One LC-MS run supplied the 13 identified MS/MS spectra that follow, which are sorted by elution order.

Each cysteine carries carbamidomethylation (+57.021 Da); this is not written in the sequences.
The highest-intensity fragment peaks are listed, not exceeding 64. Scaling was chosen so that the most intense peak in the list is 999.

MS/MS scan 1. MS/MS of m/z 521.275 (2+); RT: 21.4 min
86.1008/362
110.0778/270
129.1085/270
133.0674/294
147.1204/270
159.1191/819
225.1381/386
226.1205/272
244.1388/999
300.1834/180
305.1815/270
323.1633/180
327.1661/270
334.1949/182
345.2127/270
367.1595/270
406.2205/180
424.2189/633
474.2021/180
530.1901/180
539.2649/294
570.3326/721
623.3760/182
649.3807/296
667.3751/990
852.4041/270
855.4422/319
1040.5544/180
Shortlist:
- SVGMPPQTPK [90%]
Bond coverage: 4 of 9
Protein: Urease accessory protein UreF (ureF, A0A6F8EFB2)
Order not shown by the fragments: S1-V2, G3-M4, P6-Q7, T8-K10
Assigned peaks: 345.2127 is y3 | 570.3326 is y5 | 667.3751 is y6 | 334.1949 is y6²⁺ | 855.4422 is y8 | 226.1205 is b3-H2O | 327.1661 is int. PQT | 424.2189 is int. PPQT

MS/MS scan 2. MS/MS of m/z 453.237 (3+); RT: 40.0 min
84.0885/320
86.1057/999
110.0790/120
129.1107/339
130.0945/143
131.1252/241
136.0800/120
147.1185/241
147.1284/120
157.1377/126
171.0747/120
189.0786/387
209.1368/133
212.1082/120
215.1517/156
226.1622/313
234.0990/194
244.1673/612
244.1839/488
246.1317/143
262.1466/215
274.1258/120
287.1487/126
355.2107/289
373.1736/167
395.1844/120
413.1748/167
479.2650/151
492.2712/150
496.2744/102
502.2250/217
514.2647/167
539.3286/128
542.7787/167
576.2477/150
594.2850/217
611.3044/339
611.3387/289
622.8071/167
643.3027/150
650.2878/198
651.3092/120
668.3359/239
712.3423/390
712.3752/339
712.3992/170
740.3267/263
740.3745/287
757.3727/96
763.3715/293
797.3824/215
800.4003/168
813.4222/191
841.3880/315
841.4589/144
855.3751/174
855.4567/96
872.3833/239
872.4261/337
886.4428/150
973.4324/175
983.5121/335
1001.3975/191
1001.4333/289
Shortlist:
- LCTPLREDEPK [90%]
Bond coverage: 4 of 10
Protein: Glutamyl-tRNA(Gln) amidotransferase subunit C (gatC, O25626)
Order not shown by the fragments: P4-E9, P10-K11
Assigned peaks: 244.1673 is y2 | 983.5121 is y8 | 492.2712 is y8²⁺ | 542.7787 is y9²⁺ | 622.8071 is y10²⁺ | 274.1258 is b2 | 246.1317 is a2

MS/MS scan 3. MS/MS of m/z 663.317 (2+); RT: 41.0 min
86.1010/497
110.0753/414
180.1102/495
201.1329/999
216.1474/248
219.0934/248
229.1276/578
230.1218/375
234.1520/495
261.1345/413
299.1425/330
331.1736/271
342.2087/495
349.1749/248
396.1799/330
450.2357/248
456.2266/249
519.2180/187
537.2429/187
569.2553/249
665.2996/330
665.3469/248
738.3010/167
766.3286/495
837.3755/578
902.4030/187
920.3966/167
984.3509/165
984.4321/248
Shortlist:
- DIIM(+15.99)ATGASTDSK [90%]
Bond coverage: 4 of 12
Protein: Purine nucleoside phosphorylase DeoD-type (deoD, P56463)
Order not shown by the fragments: D1-I3, M4-T6, G7-A8, S9-T10, D11-K13
Assigned peaks: 349.1749 is y3 | 537.2429 is y5 | 665.2996 is y7 | 984.4321 is y10 | 342.2087 is b3

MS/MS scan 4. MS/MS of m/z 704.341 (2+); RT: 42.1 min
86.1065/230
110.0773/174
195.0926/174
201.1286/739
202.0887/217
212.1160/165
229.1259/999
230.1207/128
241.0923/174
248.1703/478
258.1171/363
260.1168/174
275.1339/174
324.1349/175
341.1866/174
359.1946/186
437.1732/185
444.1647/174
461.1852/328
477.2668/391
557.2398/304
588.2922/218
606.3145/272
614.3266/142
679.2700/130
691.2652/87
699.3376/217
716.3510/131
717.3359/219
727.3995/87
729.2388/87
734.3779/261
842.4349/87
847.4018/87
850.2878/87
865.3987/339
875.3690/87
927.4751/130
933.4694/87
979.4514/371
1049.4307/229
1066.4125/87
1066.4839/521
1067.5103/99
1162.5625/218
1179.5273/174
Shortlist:
- VELSNMQETQTK [99%]
Bond coverage: 6 of 11
Protein: Phosphoenolpyruvate synthase (ppsA, P56070)
Order not shown by the fragments: V1-L3, T9-K12
Assigned peaks: 477.2668 is y4 | 606.3145 is y5 | 734.3779 is y6 | 865.3987 is y7 | 979.4514 is y8 | 1066.4839 is y9 | 359.1946 is y3-NH3 | 588.2922 is y5-H2O | 716.3510 is y6-H2O | 717.3359 is y6-NH3 | 847.4018 is y7-H2O | 1162.5625 is y10-NH3 | 461.1852 is int. SNMQ

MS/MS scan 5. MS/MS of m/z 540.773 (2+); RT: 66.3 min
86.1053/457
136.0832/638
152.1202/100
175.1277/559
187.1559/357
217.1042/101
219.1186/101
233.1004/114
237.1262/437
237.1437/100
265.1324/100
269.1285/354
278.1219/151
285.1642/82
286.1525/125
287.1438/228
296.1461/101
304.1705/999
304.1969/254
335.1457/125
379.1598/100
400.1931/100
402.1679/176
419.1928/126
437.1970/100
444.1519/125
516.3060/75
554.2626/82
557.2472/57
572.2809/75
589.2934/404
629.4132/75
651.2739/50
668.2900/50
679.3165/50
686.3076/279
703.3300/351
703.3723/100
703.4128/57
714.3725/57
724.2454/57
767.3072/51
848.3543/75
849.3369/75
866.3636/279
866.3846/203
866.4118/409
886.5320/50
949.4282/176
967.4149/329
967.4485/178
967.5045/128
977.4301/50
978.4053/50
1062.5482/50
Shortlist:
- LTYNGLDER [99%]
Bond coverage: 5 of 8
Protein: Flagellar L-ring protein (flgH, O25092)
Order not shown by the fragments: G5-L6, D7-R9
Assigned peaks: 419.1928 is y3 | 589.2934 is y5 | 703.3300 is y6 | 866.4118 is y7 | 967.4485 is y8 | 286.1525 is y2-H2O | 402.1679 is y3-NH3 | 686.3076 is y6-NH3 | 949.4282 is y8-H2O | 379.1598 is int. TYN

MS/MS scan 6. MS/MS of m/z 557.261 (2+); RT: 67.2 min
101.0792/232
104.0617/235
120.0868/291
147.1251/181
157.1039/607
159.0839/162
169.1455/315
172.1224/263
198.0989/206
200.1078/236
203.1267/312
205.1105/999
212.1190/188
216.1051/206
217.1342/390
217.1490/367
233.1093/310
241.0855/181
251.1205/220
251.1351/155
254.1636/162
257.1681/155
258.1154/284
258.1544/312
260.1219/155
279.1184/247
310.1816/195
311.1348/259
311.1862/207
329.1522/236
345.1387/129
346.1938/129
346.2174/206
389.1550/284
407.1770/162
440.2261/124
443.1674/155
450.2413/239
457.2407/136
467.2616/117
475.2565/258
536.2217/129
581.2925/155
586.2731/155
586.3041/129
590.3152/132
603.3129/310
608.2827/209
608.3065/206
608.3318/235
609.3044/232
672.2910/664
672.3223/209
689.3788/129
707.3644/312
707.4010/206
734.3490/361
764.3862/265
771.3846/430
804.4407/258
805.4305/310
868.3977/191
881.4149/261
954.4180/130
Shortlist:
- TMFMQEAQK [90%]
Bond coverage: 4 of 8
Order not shown by the fragments: T1-M2, E6-K9
Assigned peaks: 475.2565 is y4 | 603.3129 is y5 | 734.3490 is y6 | 881.4149 is y7 | 457.2407 is y4-H2O | 586.2731 is y5-NH3

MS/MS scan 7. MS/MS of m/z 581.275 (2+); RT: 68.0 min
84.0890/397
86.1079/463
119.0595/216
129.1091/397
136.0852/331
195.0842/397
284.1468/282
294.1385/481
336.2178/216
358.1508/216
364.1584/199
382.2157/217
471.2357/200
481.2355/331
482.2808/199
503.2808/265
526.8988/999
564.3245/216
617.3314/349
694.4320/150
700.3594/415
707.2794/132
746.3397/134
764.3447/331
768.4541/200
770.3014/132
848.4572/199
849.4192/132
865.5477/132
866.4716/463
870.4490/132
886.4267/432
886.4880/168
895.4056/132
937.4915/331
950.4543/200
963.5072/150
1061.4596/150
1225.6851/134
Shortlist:
- NPWM(+15.99)NEGGIK [90%]
Bond coverage: 3 of 9
Protein: Translation initiation factor IF-2 (infB, A0A7Z6X7P9)
Order not shown by the fragments: N1-P2, W3-M4, E6-K10
Assigned peaks: 503.2808 is y5 | 617.3314 is y6 | 950.4543 is y8 | 700.3594 is y7-CH4SO | 746.3397 is y7-H2O | 770.3014 is b6-H2O

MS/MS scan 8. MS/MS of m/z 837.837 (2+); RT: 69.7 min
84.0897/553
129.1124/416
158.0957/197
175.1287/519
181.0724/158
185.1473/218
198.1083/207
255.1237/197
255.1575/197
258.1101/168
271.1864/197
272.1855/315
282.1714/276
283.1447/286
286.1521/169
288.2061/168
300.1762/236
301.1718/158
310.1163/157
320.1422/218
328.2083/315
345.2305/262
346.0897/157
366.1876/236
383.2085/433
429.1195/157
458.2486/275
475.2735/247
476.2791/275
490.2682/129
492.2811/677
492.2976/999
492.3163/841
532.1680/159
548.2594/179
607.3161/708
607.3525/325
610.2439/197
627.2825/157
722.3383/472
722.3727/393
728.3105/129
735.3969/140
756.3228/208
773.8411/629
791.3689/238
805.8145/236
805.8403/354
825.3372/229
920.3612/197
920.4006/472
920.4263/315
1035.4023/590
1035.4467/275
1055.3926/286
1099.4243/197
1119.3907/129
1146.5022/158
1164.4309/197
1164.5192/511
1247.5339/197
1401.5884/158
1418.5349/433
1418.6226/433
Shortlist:
- KGNM(+15.99)EDM(+15.99)DDDFGLR [90%]
Bond coverage: 6 of 13
Order not shown by the fragments: K1-E5, D6-D8, L13-R14
Assigned peaks: 288.2061 is y2 | 345.2305 is y3 | 492.2976 is y4 | 607.3161 is y5 | 722.3383 is y6 | 1099.4243 is y9 | 475.2735 is y4-NH3 | 1035.4467 is y9-CH4SO | 283.1447 is b3-NH3 | 1119.3907 is b10-CH4SO | 805.8403 is p-CH4SO²⁺ | 129.1124 is immonium R

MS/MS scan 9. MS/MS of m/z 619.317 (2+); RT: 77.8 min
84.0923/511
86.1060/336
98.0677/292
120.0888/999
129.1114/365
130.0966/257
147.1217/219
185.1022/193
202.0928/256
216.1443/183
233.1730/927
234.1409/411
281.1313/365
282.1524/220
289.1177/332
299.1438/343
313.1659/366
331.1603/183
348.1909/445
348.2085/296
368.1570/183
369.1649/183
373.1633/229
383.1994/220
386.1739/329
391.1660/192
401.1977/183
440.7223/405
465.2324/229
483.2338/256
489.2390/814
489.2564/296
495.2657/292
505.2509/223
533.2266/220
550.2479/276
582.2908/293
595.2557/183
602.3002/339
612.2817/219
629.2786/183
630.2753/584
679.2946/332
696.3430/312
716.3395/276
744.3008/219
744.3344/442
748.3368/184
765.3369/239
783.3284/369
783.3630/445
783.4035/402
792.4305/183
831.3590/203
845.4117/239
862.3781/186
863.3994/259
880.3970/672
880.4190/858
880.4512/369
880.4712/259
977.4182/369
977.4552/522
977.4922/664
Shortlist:
- FIPPSNSFNSK [99%]
Bond coverage: 8 of 10
Order not shown by the fragments: F1-I2, S10-K11
Assigned peaks: 234.1409 is y2 | 348.1909 is y3 | 495.2657 is y4 | 582.2908 is y5 | 696.3430 is y6 | 783.3630 is y7 | 880.4190 is y8 | 977.4552 is y9 | 489.2390 is y9²⁺ | 331.1603 is y3-NH3 | 679.2946 is y6-NH3 | 863.3994 is y8-NH3 | 289.1177 is int. SNS

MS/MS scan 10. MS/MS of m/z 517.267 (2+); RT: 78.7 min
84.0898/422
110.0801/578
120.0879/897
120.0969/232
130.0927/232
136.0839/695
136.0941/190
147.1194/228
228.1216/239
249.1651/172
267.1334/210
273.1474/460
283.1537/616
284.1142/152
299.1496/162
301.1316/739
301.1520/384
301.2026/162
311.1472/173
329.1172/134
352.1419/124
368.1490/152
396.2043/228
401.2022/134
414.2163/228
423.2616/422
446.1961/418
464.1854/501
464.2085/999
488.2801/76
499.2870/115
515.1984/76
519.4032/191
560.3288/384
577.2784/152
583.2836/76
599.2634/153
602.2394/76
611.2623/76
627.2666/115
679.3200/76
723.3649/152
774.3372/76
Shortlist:
- FYYHYIK [85%]
Bond coverage: 3 of 6
Order not shown by the fragments: F1-Y3, I6-K7
Assigned peaks: 423.2616 is y3 | 560.3288 is y4 | 611.2623 is b4 | 774.3372 is b5

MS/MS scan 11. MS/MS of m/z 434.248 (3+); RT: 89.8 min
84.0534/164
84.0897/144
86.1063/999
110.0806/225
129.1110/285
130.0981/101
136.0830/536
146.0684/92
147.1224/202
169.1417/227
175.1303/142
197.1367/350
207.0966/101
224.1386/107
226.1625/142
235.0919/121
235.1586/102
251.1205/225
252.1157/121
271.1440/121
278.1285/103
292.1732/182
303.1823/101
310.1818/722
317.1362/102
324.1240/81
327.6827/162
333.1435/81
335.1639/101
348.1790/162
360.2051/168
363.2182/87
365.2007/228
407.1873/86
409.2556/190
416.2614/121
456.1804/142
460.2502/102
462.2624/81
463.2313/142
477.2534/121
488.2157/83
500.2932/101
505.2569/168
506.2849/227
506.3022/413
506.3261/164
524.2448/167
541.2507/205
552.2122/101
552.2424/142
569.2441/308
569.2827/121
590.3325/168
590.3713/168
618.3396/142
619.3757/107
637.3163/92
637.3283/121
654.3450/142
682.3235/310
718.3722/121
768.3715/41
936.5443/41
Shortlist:
- INHM(+15.99)GIIPVYK [85%]
Bond coverage: 4 of 10
Protein: Uncharacterized aminotransferase HP_0736 (HP_0736, O25436)
Order not shown by the fragments: I1-G5, P8-V9, Y10-K11
Assigned peaks: 310.1818 is y2 | 506.3022 is y4 | 619.3757 is y5 | 569.2441 is b5 | 682.3235 is b6 | 460.2502 is y8-NH3²⁺ | 552.2122 is b5-NH3 | 569.2827 is b10-NH3²⁺ | 541.2507 is a5

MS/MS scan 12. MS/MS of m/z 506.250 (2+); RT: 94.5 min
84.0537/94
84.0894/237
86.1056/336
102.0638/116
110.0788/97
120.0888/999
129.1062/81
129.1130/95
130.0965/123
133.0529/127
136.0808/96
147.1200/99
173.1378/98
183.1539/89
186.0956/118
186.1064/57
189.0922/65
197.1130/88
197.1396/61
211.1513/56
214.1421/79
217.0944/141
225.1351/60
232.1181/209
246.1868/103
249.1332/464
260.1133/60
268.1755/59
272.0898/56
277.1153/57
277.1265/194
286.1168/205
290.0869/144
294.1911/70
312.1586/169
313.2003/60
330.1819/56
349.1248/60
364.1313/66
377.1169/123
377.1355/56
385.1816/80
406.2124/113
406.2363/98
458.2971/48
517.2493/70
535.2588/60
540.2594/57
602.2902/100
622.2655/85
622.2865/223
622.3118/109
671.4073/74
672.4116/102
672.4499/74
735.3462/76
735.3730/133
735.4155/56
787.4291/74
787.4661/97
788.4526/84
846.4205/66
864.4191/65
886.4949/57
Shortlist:
- FEISECVK [90%]
Bond coverage: 5 of 7
Protein: Chaperone protein HtpG (htpG, P56116)
Order not shown by the fragments: C6-K8
Assigned peaks: 406.2124 is y3 | 535.2588 is y4 | 622.2865 is y5 | 735.3730 is y6 | 864.4191 is y7 | 277.1153 is b2 | 517.2493 is y4-H2O

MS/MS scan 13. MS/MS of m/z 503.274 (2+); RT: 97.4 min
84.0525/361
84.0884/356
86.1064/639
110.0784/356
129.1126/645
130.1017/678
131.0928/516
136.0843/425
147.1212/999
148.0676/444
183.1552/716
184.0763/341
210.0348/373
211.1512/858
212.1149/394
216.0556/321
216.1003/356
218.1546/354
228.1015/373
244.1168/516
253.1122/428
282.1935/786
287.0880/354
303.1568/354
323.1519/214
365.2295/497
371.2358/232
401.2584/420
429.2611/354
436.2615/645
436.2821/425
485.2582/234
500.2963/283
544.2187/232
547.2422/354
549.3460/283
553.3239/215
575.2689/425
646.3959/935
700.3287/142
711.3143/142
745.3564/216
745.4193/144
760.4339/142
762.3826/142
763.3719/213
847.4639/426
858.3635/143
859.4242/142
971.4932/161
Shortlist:
- ASSNPLAFAK [90%]
Bond coverage: 6 of 9
Order not shown by the fragments: A1-S2, A7-A9
Assigned peaks: 436.2615 is y4 | 549.3460 is y5 | 646.3959 is y6 | 760.4339 is y7 | 847.4639 is y8 | 859.4242 is b9 | 228.1015 is b3-H2O

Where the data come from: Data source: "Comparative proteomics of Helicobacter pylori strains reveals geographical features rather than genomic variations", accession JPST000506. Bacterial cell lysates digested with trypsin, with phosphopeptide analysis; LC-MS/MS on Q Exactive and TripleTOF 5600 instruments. The sample: organism: Helicobacter pylori. Proteins were subjected to digestion with trypsin.